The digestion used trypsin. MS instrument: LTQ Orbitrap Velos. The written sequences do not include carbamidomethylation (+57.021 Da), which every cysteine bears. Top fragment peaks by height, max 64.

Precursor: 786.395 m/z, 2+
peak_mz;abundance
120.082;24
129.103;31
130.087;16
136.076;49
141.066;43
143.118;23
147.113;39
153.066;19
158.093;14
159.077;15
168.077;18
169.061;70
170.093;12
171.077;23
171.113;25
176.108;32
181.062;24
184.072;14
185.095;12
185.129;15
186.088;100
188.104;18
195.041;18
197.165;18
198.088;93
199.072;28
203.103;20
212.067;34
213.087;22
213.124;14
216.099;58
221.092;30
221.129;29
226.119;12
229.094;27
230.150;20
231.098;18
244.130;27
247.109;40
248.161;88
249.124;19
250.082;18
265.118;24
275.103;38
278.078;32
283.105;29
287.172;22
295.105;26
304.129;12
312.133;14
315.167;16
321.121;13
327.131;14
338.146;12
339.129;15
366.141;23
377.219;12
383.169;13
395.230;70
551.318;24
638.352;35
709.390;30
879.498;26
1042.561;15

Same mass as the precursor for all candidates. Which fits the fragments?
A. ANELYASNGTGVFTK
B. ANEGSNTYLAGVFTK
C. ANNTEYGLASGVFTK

Choice C (ANNTEYGLASGVFTK). The number of matched b and y ions is 6 for A, 5 for B and 9 for C.

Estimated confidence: 0.99
Marked peaks:
186.09: b2+
198.09: int. ASG-H2O
248.16: y2+
169.06: b2-NH3+
395.23: y3+
216.10: int. ASG
136.08: Y immonium
147.11: y1+
638.35: y6+
129.10: y1-H2O+
709.39: y7+
283.11: b3-NH3+
244.13: int. SGV
879.50: y9+
551.32: y5+
120.08: F immonium
230.15: y2-H2O+
168.08: b2-H2O+
315.17: int. ASGV
130.09: y1-NH3+
1042.56: y10+
158.09: a2+
383.17: b4-H2O+
226.12: int. SGV-H2O
377.22: y3-H2O+